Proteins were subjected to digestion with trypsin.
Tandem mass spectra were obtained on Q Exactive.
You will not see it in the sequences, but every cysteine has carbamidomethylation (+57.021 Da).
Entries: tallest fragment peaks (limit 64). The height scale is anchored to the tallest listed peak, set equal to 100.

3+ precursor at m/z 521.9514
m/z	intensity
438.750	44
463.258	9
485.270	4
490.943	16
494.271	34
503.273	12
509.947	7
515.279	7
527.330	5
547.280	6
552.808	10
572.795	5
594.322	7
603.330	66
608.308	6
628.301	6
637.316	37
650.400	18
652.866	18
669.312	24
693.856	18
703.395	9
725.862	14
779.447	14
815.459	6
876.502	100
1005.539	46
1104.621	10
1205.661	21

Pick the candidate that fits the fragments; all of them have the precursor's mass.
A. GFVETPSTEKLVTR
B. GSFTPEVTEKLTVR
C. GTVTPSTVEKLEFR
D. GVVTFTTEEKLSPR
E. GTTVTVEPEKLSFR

E, i.e. GTTVTVEPEKLSFR. Match counts for b and y ions: 0 for A, 0 for B, 3 for C, 2 for D and 12 for E.

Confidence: 0.99
Peak assignments: 650.400 y5 | 779.447 y6 | 876.502 y7 | 438.750 y7²⁺ | 1005.539 y8 | 503.273 y8²⁺ | 1104.621 y9 | 552.808 y9²⁺ | 1205.661 y10 | 603.330 y10²⁺ | 652.866 y11²⁺ | 703.395 y12²⁺ | 494.271 y8-H2O²⁺ | 594.322 y10-H2O²⁺